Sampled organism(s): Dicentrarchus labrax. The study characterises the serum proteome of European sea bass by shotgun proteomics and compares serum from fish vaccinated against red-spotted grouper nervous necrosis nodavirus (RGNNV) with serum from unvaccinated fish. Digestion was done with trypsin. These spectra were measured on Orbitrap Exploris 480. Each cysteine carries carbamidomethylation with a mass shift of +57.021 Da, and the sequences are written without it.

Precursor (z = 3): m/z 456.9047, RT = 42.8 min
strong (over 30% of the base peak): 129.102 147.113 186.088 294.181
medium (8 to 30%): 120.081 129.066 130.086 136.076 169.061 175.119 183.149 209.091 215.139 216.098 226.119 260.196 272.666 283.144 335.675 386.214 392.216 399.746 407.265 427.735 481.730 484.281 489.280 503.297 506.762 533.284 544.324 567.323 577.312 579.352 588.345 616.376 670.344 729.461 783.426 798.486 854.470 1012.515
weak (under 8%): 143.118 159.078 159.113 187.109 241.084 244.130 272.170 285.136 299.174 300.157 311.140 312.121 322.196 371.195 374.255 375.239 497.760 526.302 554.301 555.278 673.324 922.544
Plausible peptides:
1. TNADIALHFNPR, 0.99
Modifications: none
Mass error: -1.7 ppm
Cleavages seen: 9 of 11
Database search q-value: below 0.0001
Source protein: Galectin (LOC127362363, A0A8C4DDN3)
Taxon: Dicentrarchus labrax
Observed mass: 1367.692 Da
Order taken from the database: T1-N2, A3-D4
Assigned peaks:
y1	175.119
y2	272.170
y3	386.214
y4	533.284
y5	670.344
y5++	335.675
y6	783.426
y6++	392.216
y7	854.470
y7++	427.735
y8++	484.281
y10++	577.312
b2	216.098
int. ADI	300.157
int. ADIA	371.195
Imm-F	120.081